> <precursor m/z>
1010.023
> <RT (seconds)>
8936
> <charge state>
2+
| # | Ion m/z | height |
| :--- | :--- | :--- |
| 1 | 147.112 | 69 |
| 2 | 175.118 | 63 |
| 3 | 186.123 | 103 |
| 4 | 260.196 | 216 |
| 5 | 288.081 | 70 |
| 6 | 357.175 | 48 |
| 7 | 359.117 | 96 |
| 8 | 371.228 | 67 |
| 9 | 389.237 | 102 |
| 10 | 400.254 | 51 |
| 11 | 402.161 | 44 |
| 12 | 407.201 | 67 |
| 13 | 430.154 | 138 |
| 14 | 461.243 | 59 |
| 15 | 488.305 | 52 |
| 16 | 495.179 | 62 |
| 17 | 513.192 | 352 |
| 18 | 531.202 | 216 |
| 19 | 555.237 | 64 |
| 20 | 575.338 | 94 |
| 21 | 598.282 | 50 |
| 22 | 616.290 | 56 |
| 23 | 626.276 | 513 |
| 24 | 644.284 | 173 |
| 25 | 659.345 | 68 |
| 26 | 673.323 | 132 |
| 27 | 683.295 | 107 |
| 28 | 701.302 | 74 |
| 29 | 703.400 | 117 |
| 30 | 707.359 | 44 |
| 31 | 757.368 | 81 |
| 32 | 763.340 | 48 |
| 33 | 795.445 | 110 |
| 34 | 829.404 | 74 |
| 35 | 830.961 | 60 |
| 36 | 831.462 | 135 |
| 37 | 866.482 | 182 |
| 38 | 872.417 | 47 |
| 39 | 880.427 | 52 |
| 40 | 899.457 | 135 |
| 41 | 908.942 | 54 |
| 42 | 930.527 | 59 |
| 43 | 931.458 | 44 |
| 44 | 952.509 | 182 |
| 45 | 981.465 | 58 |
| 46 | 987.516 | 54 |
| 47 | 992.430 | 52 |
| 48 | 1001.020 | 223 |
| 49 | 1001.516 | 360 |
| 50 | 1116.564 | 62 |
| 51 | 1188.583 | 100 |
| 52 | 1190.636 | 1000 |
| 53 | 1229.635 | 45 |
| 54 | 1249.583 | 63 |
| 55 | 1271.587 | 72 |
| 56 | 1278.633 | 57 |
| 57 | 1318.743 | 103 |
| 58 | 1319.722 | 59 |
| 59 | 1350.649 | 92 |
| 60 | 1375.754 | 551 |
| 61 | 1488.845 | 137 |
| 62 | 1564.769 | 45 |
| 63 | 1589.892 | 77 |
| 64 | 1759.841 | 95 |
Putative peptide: N[+0.9840]GDAATIGKPYVQGASVELK, probability 0.99
Modified residues: deamidation on N1 | Formula: C88H143N23O31 | Monoisotopic mass: 2018.0320 Da | Matched intensity: 79% | Cleavages seen: 16 of 19
Assigned peaks: y11 (1190.636), y13 (1375.754), b7-18 (626.276), parent-17^2 (1001.516), b6-18 (513.192), parent-18^2 (1001.020), y2 (260.196), b6 (531.202), y17^2 (866.482), y19^2 (952.509), b7 (644.284), b5 (430.154), y14 (1488.845), y8 (831.462), y7 (703.400), y15^2 (795.445), b8-18 (683.295), y12 (1318.743), int(GK) (186.123), y3 (389.237), b12 (1188.583), b4 (359.117), b18 (1759.841), y5 (575.338), b16-18^2 (757.368), y15 (1589.892), b9 (829.404), b8 (701.302), b3 (288.081), y1 (147.112), y3-18 (371.228), y16^2 (830.961), y9 (930.527), a7 (616.290), b18^2 (880.427), y4 (488.305), int(TIGK) (400.254), a5 (402.161)

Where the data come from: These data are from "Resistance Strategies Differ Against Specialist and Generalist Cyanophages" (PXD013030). Cleavage enzyme: trypsin. Spectra were recorded on Q Exactive using HCD fragmentation.